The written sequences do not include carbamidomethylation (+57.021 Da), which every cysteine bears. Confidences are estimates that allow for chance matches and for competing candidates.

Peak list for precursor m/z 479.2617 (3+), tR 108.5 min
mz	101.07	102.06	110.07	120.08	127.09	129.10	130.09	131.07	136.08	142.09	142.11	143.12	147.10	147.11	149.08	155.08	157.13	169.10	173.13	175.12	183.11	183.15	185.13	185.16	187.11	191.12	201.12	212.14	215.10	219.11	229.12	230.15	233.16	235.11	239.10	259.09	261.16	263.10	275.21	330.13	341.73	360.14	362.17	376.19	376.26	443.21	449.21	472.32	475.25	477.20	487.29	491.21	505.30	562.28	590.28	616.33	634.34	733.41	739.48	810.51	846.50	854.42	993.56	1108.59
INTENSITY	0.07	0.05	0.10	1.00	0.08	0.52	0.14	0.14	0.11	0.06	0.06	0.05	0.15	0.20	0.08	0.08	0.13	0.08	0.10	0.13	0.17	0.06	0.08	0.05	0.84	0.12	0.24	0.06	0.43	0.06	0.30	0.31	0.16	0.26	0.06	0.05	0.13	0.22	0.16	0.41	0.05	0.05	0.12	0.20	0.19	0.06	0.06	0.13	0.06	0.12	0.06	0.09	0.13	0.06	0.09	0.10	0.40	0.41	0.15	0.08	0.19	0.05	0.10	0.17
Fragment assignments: {"y1": 147.11, "y2": 275.21, "y3": 376.26, "y4": 505.30, "y5": 634.34, "y6": 733.41, "y7": 846.50, "y8": 993.56, "y9": 1108.59, "b2": 229.12, "b4": 443.21, "b5": 590.28, "y1-H2O": 129.10, "y1-NH3": 130.09, "y4-H2O": 487.29, "y5-H2O": 616.33, "a2": 201.12, "a5": 562.28, "internal-DVD": 330.13, "internal-EET": 360.14, "internal-VDF": 362.17, "internal-DFL": 376.19, "internal-VDFL": 475.25, "internal-DVDF": 477.20, "immonium E": 102.06, "immonium F": 120.08}
Best hit: IDVDFLVEETKK (99%)
Modifications: none | Mass error: +1.8 ppm | Bond coverage: 10 of 11 | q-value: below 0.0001

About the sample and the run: Species sampled: Chlamydomonas reinhardtii. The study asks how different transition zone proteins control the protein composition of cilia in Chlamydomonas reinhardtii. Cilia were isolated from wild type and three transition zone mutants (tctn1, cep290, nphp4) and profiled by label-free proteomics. Sample details: strain: 21gr (CC-1690, mt+); genotype: wild type; material: cilia. Proteins were proteolysed with trypsin. Setup: Q Exactive HF, HCD.